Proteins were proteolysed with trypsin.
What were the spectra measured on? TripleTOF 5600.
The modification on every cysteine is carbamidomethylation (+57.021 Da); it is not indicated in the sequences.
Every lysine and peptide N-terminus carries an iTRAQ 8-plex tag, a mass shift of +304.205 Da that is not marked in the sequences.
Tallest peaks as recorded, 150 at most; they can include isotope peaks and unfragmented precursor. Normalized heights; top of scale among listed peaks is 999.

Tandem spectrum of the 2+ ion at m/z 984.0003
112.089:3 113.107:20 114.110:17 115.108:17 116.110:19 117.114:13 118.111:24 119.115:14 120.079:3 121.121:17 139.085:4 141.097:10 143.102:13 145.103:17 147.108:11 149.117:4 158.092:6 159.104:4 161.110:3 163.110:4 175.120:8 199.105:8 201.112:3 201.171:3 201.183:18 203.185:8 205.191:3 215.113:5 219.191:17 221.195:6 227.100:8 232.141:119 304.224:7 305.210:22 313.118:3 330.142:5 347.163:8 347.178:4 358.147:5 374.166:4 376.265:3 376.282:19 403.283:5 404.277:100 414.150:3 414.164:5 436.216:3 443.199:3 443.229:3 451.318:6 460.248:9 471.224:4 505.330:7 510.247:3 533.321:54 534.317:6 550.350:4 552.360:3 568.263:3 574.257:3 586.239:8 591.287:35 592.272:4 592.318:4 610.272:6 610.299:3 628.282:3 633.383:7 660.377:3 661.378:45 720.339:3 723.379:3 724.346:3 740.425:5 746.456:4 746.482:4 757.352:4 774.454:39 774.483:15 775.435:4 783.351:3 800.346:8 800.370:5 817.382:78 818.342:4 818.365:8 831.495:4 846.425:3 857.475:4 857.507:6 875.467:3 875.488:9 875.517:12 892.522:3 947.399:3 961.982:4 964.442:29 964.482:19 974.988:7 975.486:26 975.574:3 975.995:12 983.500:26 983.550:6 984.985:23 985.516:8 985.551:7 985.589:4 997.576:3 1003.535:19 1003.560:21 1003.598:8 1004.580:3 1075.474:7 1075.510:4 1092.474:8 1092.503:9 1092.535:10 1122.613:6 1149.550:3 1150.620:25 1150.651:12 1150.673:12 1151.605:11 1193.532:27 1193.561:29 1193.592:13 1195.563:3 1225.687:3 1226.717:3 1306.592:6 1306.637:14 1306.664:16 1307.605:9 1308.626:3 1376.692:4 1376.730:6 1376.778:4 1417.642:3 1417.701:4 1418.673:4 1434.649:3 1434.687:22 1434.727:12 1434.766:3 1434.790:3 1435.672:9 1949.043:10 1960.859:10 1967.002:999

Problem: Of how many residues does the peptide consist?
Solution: 14 amino acid residues.

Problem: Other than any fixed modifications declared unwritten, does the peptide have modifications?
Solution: No modification to report.

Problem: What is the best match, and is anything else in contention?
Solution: {"VEQLTQFPEMLDGR": 0.99}

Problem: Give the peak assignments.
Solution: 113.107: reporter, 114.110: reporter, 115.108: reporter, 116.110: reporter, 117.114: reporter, 118.111: reporter, 119.115: reporter, 121.121: reporter, 158.092: y1-NH3, 175.120: y1, 215.113: y2-NH3, 232.141: y2, 305.210: cleaved tag, 330.142: y3-NH3, 347.163: y3, 374.166: int FPE, 376.282: a1, 404.277: b1, 443.229: y4-NH3, 460.248: y4, 471.224: int PEML, 505.330: a2, 533.321: b2, 574.257: y5-NH3, 591.287: y5, 633.383: a3, 661.378: b3, 720.339: y6, 774.454: b4, 800.346: y7-NH3, 817.382: y7, 857.507: b5-H2O, 875.517: b5, 964.442: y8, 974.988: precursor-H2O++, 975.486: precursor-NH3++, 975.574: a6, 975.995: precursor-NH3++ 13C, 1003.560: b6, 1075.474: y9-NH3, 1092.503: y9, 1150.651: b7, 1193.561: y10, 1306.637: y11, 1376.730: b9, 1417.642: y12-NH3, 1434.687: y12, 1967.002: precursor

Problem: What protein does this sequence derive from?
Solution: MGS-like domain-containing protein (Ahy_B10g106236, A0A444XA98), residues 129 to 142; it is shared, with other genes numbering 1.

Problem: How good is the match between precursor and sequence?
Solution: Against the calculated m/z of 984.0141, the error is -14.0 ppm.